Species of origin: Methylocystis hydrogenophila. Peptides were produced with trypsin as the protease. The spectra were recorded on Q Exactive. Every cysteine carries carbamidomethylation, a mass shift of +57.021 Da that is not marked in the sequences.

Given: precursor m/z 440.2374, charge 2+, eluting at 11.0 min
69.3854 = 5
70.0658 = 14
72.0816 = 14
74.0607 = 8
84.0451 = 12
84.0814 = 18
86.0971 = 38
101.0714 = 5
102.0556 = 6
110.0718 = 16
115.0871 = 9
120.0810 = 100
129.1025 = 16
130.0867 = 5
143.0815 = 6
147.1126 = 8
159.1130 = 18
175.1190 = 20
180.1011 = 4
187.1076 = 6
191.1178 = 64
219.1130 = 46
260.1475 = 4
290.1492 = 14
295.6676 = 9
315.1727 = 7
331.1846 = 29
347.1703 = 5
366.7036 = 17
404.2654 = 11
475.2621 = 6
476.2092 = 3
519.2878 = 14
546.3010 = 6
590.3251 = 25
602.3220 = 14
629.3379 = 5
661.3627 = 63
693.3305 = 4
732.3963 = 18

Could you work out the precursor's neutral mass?
The m/z less the proton mass (1.00728), all multiplied by 2, is 878.460 Da.

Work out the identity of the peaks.
y1 +R 175.1190, y3 +TK 404.2654, y4 +D 519.2878, y4²⁺ 260.1475, y5 +A 590.3251, y5²⁺ 295.6676, y6 +A 661.3627, y6²⁺ 331.1846, y7 +A 732.3963, y7²⁺ 366.7036, b2 +FA 219.1130, b3 +A 290.1492, b5 +AD 476.2092, a2 191.1178, internal AA-CO 115.0871, internal AA 143.0815, imm T 74.0607, imm K-NH3 84.0814, imm F 120.0810

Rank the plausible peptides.
- FAAADTKR (99%)